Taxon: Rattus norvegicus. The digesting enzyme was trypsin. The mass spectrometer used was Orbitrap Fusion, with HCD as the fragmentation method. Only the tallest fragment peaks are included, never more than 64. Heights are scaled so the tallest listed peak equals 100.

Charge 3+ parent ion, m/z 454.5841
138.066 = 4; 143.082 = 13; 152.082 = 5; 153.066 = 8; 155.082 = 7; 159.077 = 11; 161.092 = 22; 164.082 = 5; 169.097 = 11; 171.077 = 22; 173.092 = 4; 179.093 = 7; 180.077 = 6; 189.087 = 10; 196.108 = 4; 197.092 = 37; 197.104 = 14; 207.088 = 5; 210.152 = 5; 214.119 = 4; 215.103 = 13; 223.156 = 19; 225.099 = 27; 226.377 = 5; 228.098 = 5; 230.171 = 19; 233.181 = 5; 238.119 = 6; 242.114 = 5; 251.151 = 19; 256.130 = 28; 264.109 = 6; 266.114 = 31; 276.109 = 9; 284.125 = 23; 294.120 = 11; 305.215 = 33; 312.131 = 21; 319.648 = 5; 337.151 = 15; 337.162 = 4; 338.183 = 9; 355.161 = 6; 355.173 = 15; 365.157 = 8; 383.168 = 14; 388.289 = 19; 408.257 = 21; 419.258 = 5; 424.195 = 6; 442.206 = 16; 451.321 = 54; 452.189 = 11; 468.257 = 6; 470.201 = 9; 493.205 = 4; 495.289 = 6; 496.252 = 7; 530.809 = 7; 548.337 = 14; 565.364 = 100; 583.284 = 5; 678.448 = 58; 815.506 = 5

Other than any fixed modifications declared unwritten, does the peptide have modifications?
Affirmative: acetylation on the N-terminus and a TMTpro tag on K10.

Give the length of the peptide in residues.
Length: 10 residues.

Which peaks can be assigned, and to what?
451.32 = y(1) | 565.36 = y(2) | 678.45 = y(3) | 815.51 = y(4) | 408.26 = y(4)^2+ | 495.29 = y(6)^2+ | 530.81 = y(7)^2+ | 215.10 = b(2) | 548.34 = y(2)-17 | 197.09 = b(2)-18 | 284.13 = b(3)-18 | 355.16 = b(4)-18 | 294.12 = internal-SSH-18 | 312.13 = internal-SSH | 338.18 = internal-SHL | 383.17 = internal-ASSH | 305.22 = cleaved tag

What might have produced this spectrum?
* (+42.01)-ATSASSHLNK(+304.21), 99%

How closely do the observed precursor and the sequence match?
Theory gives m/z 454.5830; the error is then +2.4 ppm.

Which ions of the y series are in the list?
y1, y2, y3, y4, y6 and y7.